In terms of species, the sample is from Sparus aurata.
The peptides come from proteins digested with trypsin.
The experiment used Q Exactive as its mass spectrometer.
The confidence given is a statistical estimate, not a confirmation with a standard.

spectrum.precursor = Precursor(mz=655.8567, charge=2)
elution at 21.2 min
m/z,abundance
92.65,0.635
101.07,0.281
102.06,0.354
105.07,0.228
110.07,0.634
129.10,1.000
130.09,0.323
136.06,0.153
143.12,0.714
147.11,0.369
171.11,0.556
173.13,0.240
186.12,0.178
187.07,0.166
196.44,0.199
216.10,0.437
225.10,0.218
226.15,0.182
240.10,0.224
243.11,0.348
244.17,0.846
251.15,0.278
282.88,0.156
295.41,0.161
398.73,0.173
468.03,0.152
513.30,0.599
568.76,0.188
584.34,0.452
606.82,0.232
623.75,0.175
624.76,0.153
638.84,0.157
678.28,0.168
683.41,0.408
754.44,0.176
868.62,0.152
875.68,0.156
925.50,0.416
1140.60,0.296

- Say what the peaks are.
  y1+ +K = 147.11 | y2+ +P = 244.17 | y5+ +PAT = 513.30 | y6+ +A = 584.34 | y7+ +V = 683.41 | y8+ +A = 754.44 | y10+ +NG = 925.50 | y12+ +SQ = 1140.60 | b2+ +AV = 171.11 | y1-H2O+ = 129.10 | y1-NH3+ = 130.09 | y2-H2O+ = 226.15 | a2+ = 143.12 | internal-NGA = 243.11 | immonium Q = 101.07

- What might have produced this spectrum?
  AVSQNGAVAPATPK
Reliability: very strong, 99%
Other possibilities: none in contention

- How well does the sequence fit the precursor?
  Since the calculated m/z is 655.8568, the error works out to -0.1 ppm.